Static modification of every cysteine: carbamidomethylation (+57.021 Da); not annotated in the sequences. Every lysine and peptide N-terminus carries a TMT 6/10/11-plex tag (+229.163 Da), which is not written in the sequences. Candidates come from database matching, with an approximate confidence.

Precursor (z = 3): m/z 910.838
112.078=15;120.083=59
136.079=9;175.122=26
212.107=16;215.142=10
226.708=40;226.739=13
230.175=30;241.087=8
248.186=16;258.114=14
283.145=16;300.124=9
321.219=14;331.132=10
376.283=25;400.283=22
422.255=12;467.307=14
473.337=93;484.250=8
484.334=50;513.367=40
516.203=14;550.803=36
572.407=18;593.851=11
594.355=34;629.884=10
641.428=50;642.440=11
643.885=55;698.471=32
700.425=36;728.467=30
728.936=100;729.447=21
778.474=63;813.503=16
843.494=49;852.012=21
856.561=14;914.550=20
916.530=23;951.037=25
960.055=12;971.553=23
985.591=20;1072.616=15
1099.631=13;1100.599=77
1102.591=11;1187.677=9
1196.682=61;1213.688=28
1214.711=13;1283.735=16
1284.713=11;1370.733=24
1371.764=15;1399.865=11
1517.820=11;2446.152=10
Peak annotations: y1 (175.122), y4 (484.334), y6 (698.471), y7 (813.503), y8 (914.550), y9 (985.591), y10 (1099.631), y11 (1196.682), y12 (1283.735), y14 (1517.820), b2 (400.283), b3 (513.367), b4 (641.428), b5 (728.467), b6 (843.494), b7 (971.553), b8 (1100.599), b9 (1213.688), y4-NH3 (467.307), a8 (1072.616), int. PN (212.107), int. TI (215.142), int. QE (258.114), int. PNA (283.145), int. QSD (331.132), Imm-F (120.083), tag ion (230.175), b4 isotope (642.440), b9 isotope (1214.711)
Proposed peptides:
1. GLIQSDQELFSSPNATDTIPLVR | very strong
Monoisotopic mass: 2729.4439 Da
Share of listed intensity explained: 48%
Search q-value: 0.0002
Observed mass: 2729.492 Da

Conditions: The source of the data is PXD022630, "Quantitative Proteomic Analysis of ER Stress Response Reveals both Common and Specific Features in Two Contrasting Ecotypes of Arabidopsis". Material from Arabidopsis thaliana was analysed. The sample: material: whole seedlings. Protein cleavage by trypsin. MS/MS on Q Exactive, fragmentation by HCD.